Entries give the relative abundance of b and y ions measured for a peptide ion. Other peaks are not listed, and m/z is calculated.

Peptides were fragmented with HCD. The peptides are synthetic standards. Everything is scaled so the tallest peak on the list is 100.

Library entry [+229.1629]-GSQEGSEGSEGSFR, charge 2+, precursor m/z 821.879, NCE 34
<pre>
1) mz:175.12 ab:66 (y1)
2) mz:287.19 ab:29 (b1)
3) mz:322.19 ab:12 (y2)
4) mz:374.22 ab:29 (b2)
5) mz:409.22 ab:5 (y3)
6) mz:466.24 ab:100 (y4)
7) mz:502.28 ab:34 (b3)
8) mz:595.28 ab:7 (y5)
9) mz:631.32 ab:58 (b4)
10) mz:682.32 ab:5 (y6)
11) mz:688.35 ab:22 (b5)
12) mz:739.34 ab:64 (y7)
13) mz:775.38 ab:23 (b6)
14) mz:868.38 ab:10 (y8)
15) mz:904.42 ab:53 (b7)
16) mz:955.41 ab:8 (y9)
17) mz:961.44 ab:18 (b8)
18) mz:1012.43 ab:50 (y10)
19) mz:1048.47 ab:17 (b9)
20) mz:1141.48 ab:18 (y11)
21) mz:1177.52 ab:39 (b10)
22) mz:1234.54 ab:11 (b11)
23) mz:1269.53 ab:11 (y12)
24) mz:1321.57 ab:18 (b12)
25) mz:1356.57 ab:12 (y13)
26) mz:1468.64 ab:16 (b13)
</pre>

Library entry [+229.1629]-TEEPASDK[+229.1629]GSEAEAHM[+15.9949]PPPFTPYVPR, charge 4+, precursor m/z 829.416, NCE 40
<pre>
1) mz:175.12 ab:27 (y1)
2) mz:272.17 ab:18 (y2)
3) mz:316.18 ab:2 (y5^2)
4) mz:331.22 ab:12 (b1)
5) mz:371.24 ab:4 (y3)
6) mz:460.26 ab:22 (b2)
7) mz:488.77 ab:5 (y8^2)
8) mz:537.29 ab:34 (y9^2)
9) mz:585.82 ab:9 (y10^2)
10) mz:589.30 ab:50 (b3)
11) mz:631.36 ab:42 (y5)
12) mz:658.86 ab:15 (b8^2)
13) mz:666.67 ab:3 (b15^3)
14) mz:686.36 ab:6 (b4)
15) mz:687.37 ab:13 (b9^2)
16) mz:730.89 ab:7 (b10^2)
17) mz:732.40 ab:21 (y6)
18) mz:757.39 ab:13 (b5)
19) mz:795.41 ab:39 (b11^2)
20) mz:830.93 ab:31 (b12^2)
21) mz:844.42 ab:3 (b6)
22) mz:879.47 ab:18 (y7)
23) mz:895.45 ab:100 (b13^2)
24) mz:909.45 ab:3 (y23^3)
25) mz:930.97 ab:50 (b14^2)
26) mz:959.45 ab:27 (b7)
27) mz:976.53 ab:54 (y8)
28) mz:999.49 ab:9 (b15^2)
29) mz:1073.58 ab:45 (y9)
30) mz:1170.63 ab:73 (y10)
</pre>

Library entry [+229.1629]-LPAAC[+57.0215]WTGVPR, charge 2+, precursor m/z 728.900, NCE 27
<pre>
1) mz:175.12 ab:2 (y1)
2) mz:272.17 ab:7 (y2)
3) mz:343.25 ab:100 (b1)
4) mz:428.26 ab:2 (y4)
5) mz:440.31 ab:2 (b2)
6) mz:511.34 ab:3 (b3)
7) mz:529.31 ab:1 (y5)
8) mz:557.78 ab:10 (y10^2)
9) mz:582.38 ab:2 (b4)
10) mz:715.39 ab:2 (y6)
11) mz:742.41 ab:3 (b5)
12) mz:875.42 ab:2 (y7)
13) mz:946.46 ab:3 (y8)
14) mz:1017.49 ab:2 (y9)
15) mz:1086.56 ab:3 (b8)
16) mz:1114.55 ab:65 (y10)
17) mz:1185.63 ab:5 (b9)
</pre>

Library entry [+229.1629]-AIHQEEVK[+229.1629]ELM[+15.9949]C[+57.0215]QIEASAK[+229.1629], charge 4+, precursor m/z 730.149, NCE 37
<pre>
1) mz:267.68 ab:5 (y3^2)
2) mz:276.18 ab:8 (b3^2)
3) mz:301.21 ab:15 (b1)
4) mz:340.21 ab:35 (b4^2)
5) mz:376.28 ab:65 (y1)
6) mz:404.73 ab:32 (b5^2)
7) mz:414.29 ab:32 (b2)
8) mz:447.31 ab:50 (y2)
9) mz:465.28 ab:15 (b8^3)
10) mz:469.25 ab:45 (b6^2)
11) mz:508.29 ab:52 (b9^3)
12) mz:518.78 ab:15 (b7^2)
13) mz:534.34 ab:88 (y3)
14) mz:545.99 ab:38 (b10^3)
15) mz:551.35 ab:45 (b3)
16) mz:595.00 ab:35 (b11^3)
17) mz:605.38 ab:92 (y4)
18) mz:648.34 ab:18 (b12^3)
19) mz:661.03 ab:10 (y13^3)
20) mz:691.03 ab:12 (b13^3)
21) mz:697.41 ab:30 (b8^2)
22) mz:734.42 ab:100 (y5)
23) mz:761.94 ab:48 (b9^2)
24) mz:818.48 ab:35 (b10^2)
25) mz:847.51 ab:30 (y6)
26) mz:891.99 ab:15 (b11^2)
27) mz:937.49 ab:10 (b6)
28) mz:941.51 ab:5 (y12^2)
29) mz:1036.04 ab:8 (b13^2)
30) mz:1036.56 ab:8 (b7)
</pre>

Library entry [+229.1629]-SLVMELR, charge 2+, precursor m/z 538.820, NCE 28
<pre>
1) mz:175.12 ab:22 (y1)
2) mz:288.20 ab:100 (y2)
3) mz:317.20 ab:4 (b1)
4) mz:417.25 ab:1 (y3)
5) mz:430.29 ab:6 (b2)
6) mz:529.35 ab:13 (b3)
7) mz:548.29 ab:3 (y4)
8) mz:647.35 ab:2 (y5)
9) mz:660.40 ab:11 (b4)
10) mz:760.44 ab:4 (y6)
11) mz:789.44 ab:78 (b5)
12) mz:902.52 ab:9 (b6)
</pre>

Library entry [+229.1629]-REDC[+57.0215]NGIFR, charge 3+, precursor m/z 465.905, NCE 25
<pre>
1) mz:175.12 ab:26 (y1)
2) mz:193.64 ab:2 (b1^2)
3) mz:258.16 ab:5 (b2^2)
4) mz:315.67 ab:100 (b3^2)
5) mz:322.19 ab:12 (y2)
6) mz:395.69 ab:3 (b4^2)
7) mz:435.27 ab:4 (y3)
8) mz:452.71 ab:7 (b5^2)
9) mz:481.22 ab:12 (b6^2)
10) mz:492.29 ab:11 (y4)
11) mz:537.76 ab:27 (b7^2)
12) mz:606.34 ab:8 (y5)
13) mz:611.30 ab:22 (b8^2)
14) mz:630.34 ab:3 (b3)
15) mz:766.37 ab:46 (y6)
16) mz:1074.52 ab:2 (b7)
</pre>

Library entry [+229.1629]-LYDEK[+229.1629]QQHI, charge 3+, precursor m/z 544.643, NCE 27
<pre>
1) mz:132.10 ab:2 (y1)
2) mz:269.16 ab:33 (y2)
3) mz:343.25 ab:1 (b1)
4) mz:397.22 ab:1 (y3)
5) mz:441.77 ab:4 (y5^2)
6) mz:506.29 ab:17 (y6^2)
7) mz:525.28 ab:2 (y4)
8) mz:554.33 ab:23 (b5^2)
9) mz:618.36 ab:27 (b6^2)
10) mz:621.34 ab:14 (b3)
11) mz:645.34 ab:2 (y8^2)
12) mz:682.38 ab:100 (b7^2)
13) mz:750.39 ab:3 (b4)
14) mz:750.91 ab:7 (b8^2)
</pre>

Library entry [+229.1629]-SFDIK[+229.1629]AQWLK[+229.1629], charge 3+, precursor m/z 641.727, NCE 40
<pre>
1) mz:317.20 ab:23 (b1)
2) mz:376.28 ab:100 (y1)
3) mz:464.27 ab:13 (b2)
4) mz:489.36 ab:38 (y2)
5) mz:525.32 ab:17 (b5^2)
6) mz:560.84 ab:17 (b6^2)
7) mz:579.30 ab:85 (b3)
8) mz:616.40 ab:6 (y6^2)
9) mz:624.87 ab:43 (b7^2)
10) mz:672.94 ab:34 (y7^2)
11) mz:675.44 ab:23 (y3)
12) mz:692.38 ab:13 (b4)
13) mz:717.91 ab:19 (b8^2)
14) mz:730.46 ab:9 (y8^2)
15) mz:774.45 ab:17 (b9^2)
16) mz:803.50 ab:17 (y4)
17) mz:803.99 ab:6 (y9^2)
18) mz:874.53 ab:36 (y5)
</pre>

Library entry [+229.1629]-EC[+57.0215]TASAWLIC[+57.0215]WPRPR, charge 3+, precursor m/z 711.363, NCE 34
<pre>
1) mz:175.12 ab:23 (y1)
2) mz:263.17 ab:18 (y4^2)
3) mz:272.17 ab:28 (y2)
4) mz:436.22 ab:18 (y6^2)
5) mz:492.76 ab:10 (y7^2)
6) mz:519.24 ab:12 (b2)
7) mz:525.33 ab:32 (y4)
8) mz:642.35 ab:11 (y9^2)
9) mz:691.33 ab:15 (b4)
10) mz:778.36 ab:22 (b5)
11) mz:849.40 ab:100 (b6)
12) mz:871.44 ab:34 (y6)
13) mz:887.44 ab:17 (y14^2)
14) mz:984.52 ab:26 (y7)
15) mz:1035.48 ab:42 (b7)
16) mz:1097.60 ab:10 (y8)
17) mz:1148.56 ab:13 (b8)
</pre>

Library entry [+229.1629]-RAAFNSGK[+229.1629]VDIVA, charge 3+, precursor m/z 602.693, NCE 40
<pre>
1) mz:189.12 ab:17 (y2)
2) mz:193.64 ab:4 (b1^2)
3) mz:386.27 ab:4 (b1)
4) mz:395.23 ab:13 (b5^2)
5) mz:438.75 ab:4 (b6^2)
6) mz:645.89 ab:17 (b8^2)
7) mz:675.38 ab:22 (y11^2)
8) mz:695.42 ab:9 (b9^2)
9) mz:752.94 ab:100 (b10^2)
10) mz:789.46 ab:4 (b5)
11) mz:809.48 ab:4 (b11^2)
</pre>

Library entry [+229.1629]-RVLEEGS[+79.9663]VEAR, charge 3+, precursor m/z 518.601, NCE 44
<pre>
1) mz:175.12 ab:92 (y1)
2) mz:193.64 ab:22 (b1^2)
3) mz:243.17 ab:4 (b2^2)
4) mz:246.16 ab:100 (y2)
5) mz:299.72 ab:3 (b3^2)
6) mz:364.24 ab:24 (b4^2)
7) mz:375.20 ab:21 (y3)
8) mz:386.27 ab:9 (b1)
9) mz:428.76 ab:20 (b5^2)
10) mz:457.27 ab:17 (b6^2)
11) mz:474.27 ab:11 (y4)
12) mz:913.53 ab:3 (b6)
</pre>

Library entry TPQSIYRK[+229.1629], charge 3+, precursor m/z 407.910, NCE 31
<pre>
1) mz:199.11 ab:3 (b2)
2) mz:266.69 ab:1 (y2^2)
3) mz:348.22 ab:7 (y3^2)
4) mz:376.28 ab:19 (y1)
5) mz:404.77 ab:6 (y4^2)
6) mz:423.73 ab:1 (b7^2)
7) mz:448.28 ab:61 (y5^2)
8) mz:512.31 ab:100 (y6^2)
9) mz:560.84 ab:53 (y7^2)
</pre>